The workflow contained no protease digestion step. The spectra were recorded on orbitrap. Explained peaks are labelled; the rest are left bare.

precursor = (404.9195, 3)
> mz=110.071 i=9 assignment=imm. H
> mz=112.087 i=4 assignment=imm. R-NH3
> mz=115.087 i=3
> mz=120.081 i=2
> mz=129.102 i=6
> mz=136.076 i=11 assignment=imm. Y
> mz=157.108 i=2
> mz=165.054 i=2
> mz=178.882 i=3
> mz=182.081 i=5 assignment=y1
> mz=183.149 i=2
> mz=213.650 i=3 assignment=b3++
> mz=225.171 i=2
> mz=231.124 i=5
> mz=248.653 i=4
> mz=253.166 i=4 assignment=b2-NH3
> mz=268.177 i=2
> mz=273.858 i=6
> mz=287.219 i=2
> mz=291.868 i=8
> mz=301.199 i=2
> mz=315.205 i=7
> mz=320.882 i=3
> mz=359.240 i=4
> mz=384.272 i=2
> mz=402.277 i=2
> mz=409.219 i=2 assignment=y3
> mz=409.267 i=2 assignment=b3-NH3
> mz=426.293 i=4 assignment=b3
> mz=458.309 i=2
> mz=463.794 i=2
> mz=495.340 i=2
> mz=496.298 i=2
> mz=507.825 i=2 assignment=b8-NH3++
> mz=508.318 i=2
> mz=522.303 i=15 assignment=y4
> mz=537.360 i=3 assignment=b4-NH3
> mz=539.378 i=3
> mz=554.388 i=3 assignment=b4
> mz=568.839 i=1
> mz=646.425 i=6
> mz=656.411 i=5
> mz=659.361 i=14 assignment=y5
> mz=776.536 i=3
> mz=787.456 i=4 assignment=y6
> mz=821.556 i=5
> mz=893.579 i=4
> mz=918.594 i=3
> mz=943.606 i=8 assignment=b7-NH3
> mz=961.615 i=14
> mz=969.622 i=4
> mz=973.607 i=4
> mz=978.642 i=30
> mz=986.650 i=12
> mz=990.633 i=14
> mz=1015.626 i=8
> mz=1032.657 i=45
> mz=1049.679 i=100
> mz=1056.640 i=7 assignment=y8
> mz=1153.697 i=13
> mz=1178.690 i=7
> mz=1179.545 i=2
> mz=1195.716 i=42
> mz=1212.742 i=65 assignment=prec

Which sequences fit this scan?
RLRKHLRAY
Estimated probability: 99%
Not ruled out: none in contention

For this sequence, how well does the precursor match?
Compared with the calculated m/z (404.9194), the error amounts to +0.3 ppm.

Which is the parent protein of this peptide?
C-X-C motif chemokine 16 (CXCL16, Q9H2A7), residues 57 to 65.

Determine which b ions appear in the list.
b3 and b4.